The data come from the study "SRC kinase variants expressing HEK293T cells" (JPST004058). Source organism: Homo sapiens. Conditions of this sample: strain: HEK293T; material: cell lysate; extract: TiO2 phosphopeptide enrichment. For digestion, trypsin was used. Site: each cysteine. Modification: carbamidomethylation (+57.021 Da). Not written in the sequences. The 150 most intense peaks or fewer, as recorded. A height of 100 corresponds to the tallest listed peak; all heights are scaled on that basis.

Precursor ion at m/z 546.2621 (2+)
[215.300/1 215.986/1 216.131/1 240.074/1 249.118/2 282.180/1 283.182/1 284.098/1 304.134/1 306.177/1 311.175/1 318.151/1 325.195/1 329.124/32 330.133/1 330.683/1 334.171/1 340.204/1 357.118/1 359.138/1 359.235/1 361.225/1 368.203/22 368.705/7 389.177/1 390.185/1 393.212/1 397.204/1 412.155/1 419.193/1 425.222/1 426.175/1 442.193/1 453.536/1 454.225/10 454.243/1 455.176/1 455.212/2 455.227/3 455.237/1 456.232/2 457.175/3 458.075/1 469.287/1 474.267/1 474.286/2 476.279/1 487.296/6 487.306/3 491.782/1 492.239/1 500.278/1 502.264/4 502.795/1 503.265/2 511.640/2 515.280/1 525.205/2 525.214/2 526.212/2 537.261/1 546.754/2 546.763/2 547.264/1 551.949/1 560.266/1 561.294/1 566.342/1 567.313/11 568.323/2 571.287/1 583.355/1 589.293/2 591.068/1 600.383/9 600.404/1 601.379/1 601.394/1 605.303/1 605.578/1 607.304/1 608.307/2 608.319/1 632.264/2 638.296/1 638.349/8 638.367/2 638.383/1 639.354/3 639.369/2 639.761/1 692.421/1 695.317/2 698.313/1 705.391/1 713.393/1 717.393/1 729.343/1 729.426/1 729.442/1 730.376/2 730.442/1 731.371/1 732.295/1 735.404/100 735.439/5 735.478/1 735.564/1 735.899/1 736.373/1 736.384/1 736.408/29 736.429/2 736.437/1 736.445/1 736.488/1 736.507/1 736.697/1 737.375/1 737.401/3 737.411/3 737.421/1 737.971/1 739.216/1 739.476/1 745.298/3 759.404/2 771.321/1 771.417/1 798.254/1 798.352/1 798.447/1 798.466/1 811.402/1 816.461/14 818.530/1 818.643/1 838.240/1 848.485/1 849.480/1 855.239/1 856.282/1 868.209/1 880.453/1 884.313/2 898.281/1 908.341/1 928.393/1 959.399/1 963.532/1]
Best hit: Y[Phospho]LPALGYSK (prob. 99%)
Modified residues: phosphorylation on Y1
Theoretical neutral mass: 1090.5100 Da
Precursor error: -0.3 ppm
Bond coverage: 6 of 8
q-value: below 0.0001
Protein's organism: Homo sapiens
Neutral mass: 1090.510 Da
Ions assigned: 397.204 y3, 454.225 y4, 567.313 y5, 638.349 y6, 735.404 y7, 368.203 y7^2, 848.485 y8, 357.118 b2, 525.214 b4, 638.296 b5, 695.317 b6, 216.131 y2-18, 717.393 y7-18, 329.124 a2, 426.175 a3, 537.261 precursor-18^2, 282.180 int LPA, 502.264 int PALGY, 589.293 int PALGYS, 368.705 y7^2+i, 503.265 int PALGY+i, 639.354 y6+i